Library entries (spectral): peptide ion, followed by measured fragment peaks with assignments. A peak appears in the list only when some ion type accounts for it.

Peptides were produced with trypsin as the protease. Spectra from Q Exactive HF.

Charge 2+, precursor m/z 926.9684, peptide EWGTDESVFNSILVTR
159.092	20	imm W
175.119	29	y1
201.124	12	int(SI)
245.077	11	int(DE)
256.093	15	int(GTD-H2O)
274.104	11	int(GTD)
276.167	32	y2
288.135	42	a2
298.119	36	b2-H2O
316.131	9	b2
355.143	10	b3-H2O
375.236	26	y3
456.186	16	b4-H2O
488.320	31	y4
571.217	18	b5-H2O
688.437	26	y6
700.265	9	b6-H2O
802.479	42	y7
949.549	100	y8
1048.620	40	y9
1135.651	66	y10
1264.694	32	y11
1379.714	39	y12
1537.785	54	y14
P(correct): 99%